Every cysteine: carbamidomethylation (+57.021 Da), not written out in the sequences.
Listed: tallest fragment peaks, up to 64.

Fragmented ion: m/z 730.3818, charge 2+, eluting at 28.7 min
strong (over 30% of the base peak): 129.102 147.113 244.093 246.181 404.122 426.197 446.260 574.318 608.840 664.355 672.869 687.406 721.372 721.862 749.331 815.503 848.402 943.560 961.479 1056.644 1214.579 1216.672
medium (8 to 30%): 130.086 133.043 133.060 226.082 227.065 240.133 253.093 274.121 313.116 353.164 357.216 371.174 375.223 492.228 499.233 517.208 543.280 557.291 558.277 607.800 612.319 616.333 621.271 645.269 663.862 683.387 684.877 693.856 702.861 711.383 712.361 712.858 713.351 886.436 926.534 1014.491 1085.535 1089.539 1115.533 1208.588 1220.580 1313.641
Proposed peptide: DQCIQKLQAEVK, probability 99%
Modifications: only the fixed ones; Monoisotopic mass: 1458.7501 Da; Matched intensity: 72%; Observed mass: 1458.749 Da
Peak assignments:
m/z 147.11: y1 +K
m/z 246.18: y2 +V
m/z 375.22: y3 +E
m/z 446.26: y4 +A
m/z 574.32: y5 +Q
m/z 687.41: y6 +L
m/z 815.50: y7 +K
m/z 943.56: y8 +Q
m/z 1056.64: y9 +I
m/z 1216.67: y10 +C
m/z 608.84: y10^2
m/z 672.87: y11^2 +Q
m/z 244.09: b2 +DQ
m/z 404.12: b3 +C
m/z 517.21: b4 +I
m/z 645.27: b5 +Q
m/z 886.44: b7 +KL
m/z 1014.49: b8 +Q
m/z 1085.54: b9 +A
m/z 543.28: b9^2
m/z 1214.58: b10 +E
m/z 607.80: b10^2
m/z 1313.64: b11 +V
m/z 129.10: y1-18
m/z 130.09: y1-17
m/z 357.22: y3-18
m/z 557.29: y5-17
m/z 926.53: y8-17
m/z 663.86: y11-18^2
m/z 664.36: y11-17^2
m/z 226.08: b2-18
m/z 227.07: b2-17
m/z 499.23: b8-17^2
m/z 721.37: precursor-18^2
m/z 721.86: precursor-17^2
m/z 274.12: internal-CI
m/z 133.04: immonium C(cam)

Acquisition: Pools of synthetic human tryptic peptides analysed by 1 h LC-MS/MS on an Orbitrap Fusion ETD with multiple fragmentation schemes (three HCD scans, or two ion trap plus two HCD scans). Sample details: run type: standard. Fragmentation used: HCD. Material: synthetic peptides.